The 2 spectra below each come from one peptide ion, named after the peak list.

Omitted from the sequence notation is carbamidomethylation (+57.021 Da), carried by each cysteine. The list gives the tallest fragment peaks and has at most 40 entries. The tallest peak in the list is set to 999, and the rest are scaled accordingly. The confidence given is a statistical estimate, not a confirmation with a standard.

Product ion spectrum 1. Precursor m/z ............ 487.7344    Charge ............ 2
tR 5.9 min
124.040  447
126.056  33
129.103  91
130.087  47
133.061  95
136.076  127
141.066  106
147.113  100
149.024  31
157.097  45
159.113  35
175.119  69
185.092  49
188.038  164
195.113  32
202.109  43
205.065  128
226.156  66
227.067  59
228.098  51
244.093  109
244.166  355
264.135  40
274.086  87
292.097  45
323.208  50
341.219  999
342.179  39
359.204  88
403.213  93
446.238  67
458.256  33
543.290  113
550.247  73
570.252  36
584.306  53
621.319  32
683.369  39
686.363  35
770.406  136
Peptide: GM[Oxidation]SVQDPPK
How sure: confident, 99%
Close rivals: none close
Modifications: oxidation on M2 | Elemental formula: C40H67N11O15S | Theoretical neutral mass: 973.4539 Da | Order not fixed by the main ion series: G1-M2, Q5-D6
Fragment annotation: y_1 at 147.113; y_2 at 244.166; y_3 at 341.219; y_5 at 584.306; y_6 at 683.369; y_7 at 770.406; b_2 at 205.065; b_3 at 292.097; y_1-H2O at 129.103; y_1-NH3 at 130.087; y_2-H2O at 226.156; y_3-H2O at 323.208; b_2-CH4SO at 141.066; b_3-CH4SO at 228.098; b_3-H2O at 274.086; b_6-CH4SO at 570.252; PP internal at 195.113; QD internal at 244.093

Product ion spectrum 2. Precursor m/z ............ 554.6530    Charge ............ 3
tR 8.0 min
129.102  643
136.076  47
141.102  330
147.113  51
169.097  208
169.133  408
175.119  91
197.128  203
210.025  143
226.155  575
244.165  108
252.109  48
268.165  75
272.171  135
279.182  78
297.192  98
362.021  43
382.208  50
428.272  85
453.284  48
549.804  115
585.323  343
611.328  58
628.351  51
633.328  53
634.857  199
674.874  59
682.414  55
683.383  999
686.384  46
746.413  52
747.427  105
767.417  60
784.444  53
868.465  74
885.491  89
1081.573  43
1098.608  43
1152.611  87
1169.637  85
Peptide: APKPVAGGVTGVAERPR
How sure: confident, 99%
Close rivals: none close
Modifications: none | Elemental formula: C72H124N24O21 | Theoretical neutral mass: 1660.9373 Da | Order not fixed by the main ion series: A1-P2, G7-V9, G11-V12, A13-E14
Fragment annotation: y_1 at 175.119; y_2 at 272.171; y_3 at 428.272; y_5 at 628.351; y_7 at 784.444; y_8 at 885.491; y_11 at 1098.608; y_11^2+ at 549.804; y_12 at 1169.637; y_12^2+ at 585.323; y_13^2+ at 634.857; y_14^2+ at 683.383; y_15^2+ at 747.427; b_2 at 169.097; b_3 at 297.192; y_5-NH3 at 611.328; y_7-NH3 at 767.417; y_8-NH3 at 868.465; y_11-NH3 at 1081.573; y_12-NH3 at 1152.611; y_14-NH3^2+ at 674.874; b_3-H2O at 279.182; a_2 at 141.102; PV-CO internal at 169.133; PV internal at 197.128; PK internal at 226.155; PVA internal at 268.165; PVAGG internal at 382.208

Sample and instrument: The digestion used trypsin. The instrument in this experiment was Q Exactive HF; ions were fragmented by HCD.